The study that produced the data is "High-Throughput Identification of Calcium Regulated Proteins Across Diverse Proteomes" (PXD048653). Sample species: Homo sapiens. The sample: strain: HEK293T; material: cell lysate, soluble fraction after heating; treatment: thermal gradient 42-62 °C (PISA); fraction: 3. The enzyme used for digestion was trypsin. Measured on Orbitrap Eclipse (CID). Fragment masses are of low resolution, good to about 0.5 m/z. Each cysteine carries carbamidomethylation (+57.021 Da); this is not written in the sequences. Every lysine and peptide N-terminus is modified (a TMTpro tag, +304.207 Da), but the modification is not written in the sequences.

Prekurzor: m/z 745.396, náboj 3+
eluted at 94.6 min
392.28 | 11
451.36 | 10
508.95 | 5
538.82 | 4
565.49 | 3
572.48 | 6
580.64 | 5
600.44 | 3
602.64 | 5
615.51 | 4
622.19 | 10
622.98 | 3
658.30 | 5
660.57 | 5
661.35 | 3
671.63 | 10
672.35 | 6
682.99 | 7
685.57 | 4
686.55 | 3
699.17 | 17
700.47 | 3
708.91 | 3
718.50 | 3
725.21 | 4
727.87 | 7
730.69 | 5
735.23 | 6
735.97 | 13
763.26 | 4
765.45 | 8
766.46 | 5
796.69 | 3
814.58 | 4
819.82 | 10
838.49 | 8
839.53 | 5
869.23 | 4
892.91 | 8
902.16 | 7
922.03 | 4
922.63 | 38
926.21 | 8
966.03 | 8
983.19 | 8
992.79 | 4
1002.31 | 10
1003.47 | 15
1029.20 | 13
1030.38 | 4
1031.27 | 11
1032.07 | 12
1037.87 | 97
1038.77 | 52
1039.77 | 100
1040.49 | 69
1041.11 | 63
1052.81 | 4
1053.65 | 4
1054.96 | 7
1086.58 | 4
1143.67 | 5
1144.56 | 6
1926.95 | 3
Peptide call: SPFEVQVGPEAGMQK with a sodium ion in place of a proton (+21.982 Da); the site is not settled
Est. probability: 40%
Precursor neutral mass: 2233.166 Da
Fragment annotation: 699.17 [b10^2] | 392.28 [b1] | 622.19 [y9^2] | 819.82 [b13-18^2 or b13-17^2] | 451.36 [y1] | 838.49 [y5] | 892.91 [b14^2] | 765.45 [b4] | 572.48 [y8^2] | 766.46 [b4 isotope] | 1143.67 [y8] | 839.53 [y5 isotope] | 922.03 [y14^2] | 1086.58 [y7]